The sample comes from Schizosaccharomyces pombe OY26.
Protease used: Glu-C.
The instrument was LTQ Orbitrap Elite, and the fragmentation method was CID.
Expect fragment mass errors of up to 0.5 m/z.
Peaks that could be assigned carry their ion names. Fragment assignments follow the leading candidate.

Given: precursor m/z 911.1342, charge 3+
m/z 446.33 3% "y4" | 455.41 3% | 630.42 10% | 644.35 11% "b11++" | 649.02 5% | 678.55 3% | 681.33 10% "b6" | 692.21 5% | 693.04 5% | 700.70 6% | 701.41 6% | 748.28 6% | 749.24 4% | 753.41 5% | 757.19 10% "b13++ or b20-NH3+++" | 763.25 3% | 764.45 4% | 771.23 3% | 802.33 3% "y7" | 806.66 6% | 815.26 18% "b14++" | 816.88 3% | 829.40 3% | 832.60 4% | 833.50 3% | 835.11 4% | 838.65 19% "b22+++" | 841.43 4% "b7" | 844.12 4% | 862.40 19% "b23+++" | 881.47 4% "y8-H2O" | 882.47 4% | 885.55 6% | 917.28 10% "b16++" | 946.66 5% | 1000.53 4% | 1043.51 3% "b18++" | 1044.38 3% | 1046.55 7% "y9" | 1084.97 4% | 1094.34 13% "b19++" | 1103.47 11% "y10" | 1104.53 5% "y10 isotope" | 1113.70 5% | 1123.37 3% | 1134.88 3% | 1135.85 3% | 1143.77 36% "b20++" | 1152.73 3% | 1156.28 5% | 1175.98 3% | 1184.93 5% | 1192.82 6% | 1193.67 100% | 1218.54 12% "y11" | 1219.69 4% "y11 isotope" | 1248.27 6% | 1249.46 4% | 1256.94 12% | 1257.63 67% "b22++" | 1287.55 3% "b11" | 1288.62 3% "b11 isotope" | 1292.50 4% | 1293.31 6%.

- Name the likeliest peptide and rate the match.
  #1 ILNNPEC[Carbamidomethyl]KNGFILDGFPRTVVQAE: 99%

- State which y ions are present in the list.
  y4, y7, y9, y10 and y11.

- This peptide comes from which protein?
  Adenylate kinase (adk1, P33075), residues 75 to 98.